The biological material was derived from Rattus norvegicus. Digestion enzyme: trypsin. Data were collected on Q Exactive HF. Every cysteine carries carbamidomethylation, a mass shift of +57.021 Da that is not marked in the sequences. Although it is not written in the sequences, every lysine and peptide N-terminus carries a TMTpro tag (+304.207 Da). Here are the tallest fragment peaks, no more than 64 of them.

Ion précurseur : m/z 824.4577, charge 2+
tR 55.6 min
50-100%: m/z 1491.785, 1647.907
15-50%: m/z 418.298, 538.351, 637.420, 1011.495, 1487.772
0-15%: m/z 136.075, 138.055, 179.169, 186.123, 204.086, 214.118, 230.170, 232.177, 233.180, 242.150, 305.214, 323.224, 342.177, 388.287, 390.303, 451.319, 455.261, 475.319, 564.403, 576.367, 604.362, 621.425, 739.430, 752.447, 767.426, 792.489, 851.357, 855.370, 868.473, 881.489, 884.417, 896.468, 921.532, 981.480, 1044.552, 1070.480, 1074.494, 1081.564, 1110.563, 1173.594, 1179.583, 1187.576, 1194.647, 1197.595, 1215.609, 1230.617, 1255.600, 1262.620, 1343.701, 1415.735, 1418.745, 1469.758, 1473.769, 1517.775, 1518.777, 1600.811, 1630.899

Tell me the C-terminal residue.
It is lysine (K).

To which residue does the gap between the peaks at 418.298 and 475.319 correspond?
Between the peaks lies a gap of 57.021, matching glycine (G), for which the residue mass is 57.021.

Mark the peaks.
| m/z | ion |
|---|---|
| 451.319 | y1 |
| 538.351 | y2 |
| 637.420 | y3 |
| 752.447 | y4 |
| 881.489 | y5 |
| 1044.552 | y6 |
| 1173.594 | y7 |
| 1230.617 | y8 |
| 418.298 | b1 |
| 475.319 | b2 |
| 604.362 | b3 |
| 767.426 | b4 |
| 896.468 | b5 |
| 1011.495 | b6 |
| 1110.563 | b7 |
| 1197.595 | b8 |
| 1179.583 | b8-H2O |
| 390.303 | a1 |
| 576.367 | a3 |
| 739.430 | a4 |
| 868.473 | a5 |
| 1647.907 | precursor |
| 136.075 | imm Y |
| 305.214 | cleaved tag |

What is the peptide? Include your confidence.
LGEYEDVSK [99%]

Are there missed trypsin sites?
No missed sites.

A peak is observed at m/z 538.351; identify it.
Assignment for m/z 538.351: y2, i.e. the last 2 residues (SK), charge 1+.

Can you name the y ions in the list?
y1, y2, y3, y4, y5, y6, y7 and y8.

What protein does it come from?
Tubulin-folding cofactor B (Tbcb, Q1RP74), residues 95 to 103; number of other genes with the same peptide: 1.